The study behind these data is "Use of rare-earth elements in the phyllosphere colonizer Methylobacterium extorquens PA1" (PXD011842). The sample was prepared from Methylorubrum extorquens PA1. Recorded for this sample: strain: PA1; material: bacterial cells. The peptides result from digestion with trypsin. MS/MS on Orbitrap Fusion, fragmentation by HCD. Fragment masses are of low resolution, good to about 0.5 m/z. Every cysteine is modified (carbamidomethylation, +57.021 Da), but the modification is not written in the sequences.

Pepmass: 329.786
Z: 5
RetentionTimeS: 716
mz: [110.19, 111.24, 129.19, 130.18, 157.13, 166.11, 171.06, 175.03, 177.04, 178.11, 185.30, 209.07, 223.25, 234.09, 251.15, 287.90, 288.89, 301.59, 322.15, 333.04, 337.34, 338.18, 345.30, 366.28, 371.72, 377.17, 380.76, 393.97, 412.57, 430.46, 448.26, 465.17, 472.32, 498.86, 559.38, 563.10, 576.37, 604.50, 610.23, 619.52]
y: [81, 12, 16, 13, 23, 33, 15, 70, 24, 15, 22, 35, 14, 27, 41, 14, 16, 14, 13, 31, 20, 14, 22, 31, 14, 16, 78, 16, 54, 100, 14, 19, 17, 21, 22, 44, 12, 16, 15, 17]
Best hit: ALHAQGAHVALSGTRR
Posterior probability: 0.99
Modified residues: none | Molecular formula: C69H117N27O20 | Calculated mass: 1643.8968 Da | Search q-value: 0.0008 | Protein match: 3-oxoacyl-[acyl-carrier-protein] reductase (fabG, A0A1P8QKX0) | Neutral mass: 1643.894 Da | Residues the ladder does not order: A1-L2, A4-Q5, G6-A7, S12-T14
Matched peaks: imm H at 110.19, a2 or y1-H2O at 157.13, y2++ at 166.11, y1 at 175.03, b2 at 185.30, y5++ at 288.89, b3 at 322.15, y9+++ at 333.04, y6++ at 345.30, y7++ at 380.76, b8++ at 393.97, y8++ at 430.46, y4-NH3 at 472.32, y9++ at 498.86, y5-NH3 at 559.38, y11++ at 563.10, y5 at 576.37